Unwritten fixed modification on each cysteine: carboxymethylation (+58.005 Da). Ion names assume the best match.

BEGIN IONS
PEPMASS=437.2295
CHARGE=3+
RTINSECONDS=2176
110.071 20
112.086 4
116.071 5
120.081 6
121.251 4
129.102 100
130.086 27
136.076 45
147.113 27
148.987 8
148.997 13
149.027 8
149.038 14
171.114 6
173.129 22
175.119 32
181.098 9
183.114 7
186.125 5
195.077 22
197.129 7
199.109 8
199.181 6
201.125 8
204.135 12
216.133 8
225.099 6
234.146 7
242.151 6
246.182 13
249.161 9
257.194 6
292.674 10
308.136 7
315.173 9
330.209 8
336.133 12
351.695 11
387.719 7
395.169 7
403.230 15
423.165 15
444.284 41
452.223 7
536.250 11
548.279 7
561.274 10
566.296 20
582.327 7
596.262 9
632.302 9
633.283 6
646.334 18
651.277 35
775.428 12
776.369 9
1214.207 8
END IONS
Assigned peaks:
147.113 → y(1)
246.182 → y(2)
444.284 → y(4)
330.209 → y(6)(2+)
387.719 → y(7)(2+)
336.133 → b(3)
423.165 → b(4)
536.250 → b(5)
651.277 → b(6)
129.102 → y(1)-H2O
130.086 → y(1)-NH3
308.136 → a(3)
395.169 → a(4)
110.071 → immonium H
Call: (pyro)-QSHSLDSKPTVK, probability 0.99
Elemental formula: C56H92N16O20; Theoretical neutral mass: 1308.6674 Da; Matched intensity: 42%; Cleavages seen: 7 of 11; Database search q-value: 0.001; Protein: Rho GTPase-activating protein 31 (ARHGAP31, Q2M1Z3); Location: 951-962; Protein's organism: Homo sapiens; Observed mass: 1308.667 Da; Order taken from the database: Q1-H3, S7-K8, P9-T10

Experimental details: Sample origin: Homo sapiens. Conditions of this sample: material: immortalized podocytes, streptavidin pulldown; treatment: BioID bait Rac1; genotype: nucleotide-free mutant. Peptides were generated by digestion with trypsin. What were the spectra measured on? Orbitrap Fusion.